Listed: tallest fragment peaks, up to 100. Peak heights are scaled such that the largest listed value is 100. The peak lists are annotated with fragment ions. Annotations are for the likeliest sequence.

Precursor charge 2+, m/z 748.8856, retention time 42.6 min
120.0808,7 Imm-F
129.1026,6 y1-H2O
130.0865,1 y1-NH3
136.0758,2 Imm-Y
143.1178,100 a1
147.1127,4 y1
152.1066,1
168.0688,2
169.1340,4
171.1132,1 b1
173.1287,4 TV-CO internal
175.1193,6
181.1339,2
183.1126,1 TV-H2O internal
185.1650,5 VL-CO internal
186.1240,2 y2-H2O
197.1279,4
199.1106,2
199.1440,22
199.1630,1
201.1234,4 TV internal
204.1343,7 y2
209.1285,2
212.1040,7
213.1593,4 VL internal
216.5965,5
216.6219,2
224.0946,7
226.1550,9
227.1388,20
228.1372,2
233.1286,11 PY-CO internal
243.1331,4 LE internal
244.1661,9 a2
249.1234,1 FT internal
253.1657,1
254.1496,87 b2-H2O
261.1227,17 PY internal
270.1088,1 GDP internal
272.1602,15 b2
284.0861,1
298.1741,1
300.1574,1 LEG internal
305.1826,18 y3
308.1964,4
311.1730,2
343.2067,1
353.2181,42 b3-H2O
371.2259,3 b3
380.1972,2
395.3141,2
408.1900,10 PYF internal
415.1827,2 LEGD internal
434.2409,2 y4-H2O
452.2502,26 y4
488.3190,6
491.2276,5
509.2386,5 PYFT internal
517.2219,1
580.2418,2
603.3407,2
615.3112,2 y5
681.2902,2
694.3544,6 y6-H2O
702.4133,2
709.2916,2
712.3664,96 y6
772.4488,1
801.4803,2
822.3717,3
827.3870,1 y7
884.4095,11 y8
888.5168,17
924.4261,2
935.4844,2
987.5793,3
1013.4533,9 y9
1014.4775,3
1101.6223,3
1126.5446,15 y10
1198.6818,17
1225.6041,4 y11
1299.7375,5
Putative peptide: [Carbamidomethyl]-LTVLEGDPYFTGK
Reliability: 90%
Chemical formula: C69H105N15O22
Precursor error: +0.5 ppm
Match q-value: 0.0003
Precursor neutral mass: 1495.757 Da

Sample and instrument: The sample under study is from Mus musculus. For digestion, trypsin was used. Instrument of acquisition: Q Exactive HF.